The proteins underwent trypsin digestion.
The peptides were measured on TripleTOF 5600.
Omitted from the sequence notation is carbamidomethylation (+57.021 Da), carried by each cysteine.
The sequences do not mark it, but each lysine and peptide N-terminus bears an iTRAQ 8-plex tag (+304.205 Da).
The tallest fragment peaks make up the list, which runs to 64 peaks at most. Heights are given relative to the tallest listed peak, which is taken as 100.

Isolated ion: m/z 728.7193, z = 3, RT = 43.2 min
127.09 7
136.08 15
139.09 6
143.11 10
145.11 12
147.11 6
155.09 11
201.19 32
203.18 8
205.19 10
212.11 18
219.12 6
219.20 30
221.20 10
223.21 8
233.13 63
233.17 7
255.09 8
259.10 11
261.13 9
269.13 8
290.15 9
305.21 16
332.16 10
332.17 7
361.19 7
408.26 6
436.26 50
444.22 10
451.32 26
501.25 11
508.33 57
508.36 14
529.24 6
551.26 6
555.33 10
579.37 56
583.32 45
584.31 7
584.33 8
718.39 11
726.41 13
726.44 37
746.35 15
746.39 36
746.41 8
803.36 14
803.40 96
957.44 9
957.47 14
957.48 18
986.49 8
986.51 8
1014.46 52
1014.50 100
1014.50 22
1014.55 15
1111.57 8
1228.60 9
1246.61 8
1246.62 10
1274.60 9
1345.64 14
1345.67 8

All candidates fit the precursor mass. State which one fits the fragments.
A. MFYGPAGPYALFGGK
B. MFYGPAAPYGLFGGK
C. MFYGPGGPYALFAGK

Option C.

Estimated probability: 99%
Fragment matches: 451.32 [y1], 508.33 [y2], 579.37 [y3], 726.44 [y4], 436.26 [b1], 583.32 [b2], 746.39 [b3], 803.40 [b4], 957.48 [b6], 1014.50 [b7], 1111.57 [b8], 1274.60 [b9], 1345.64 [b10], 408.26 [a1], 555.33 [a2], 718.39 [a3], 1246.62 [a9], 332.16 [internal PYA], 136.08 [imm. Y], 305.21 [cleaved tag]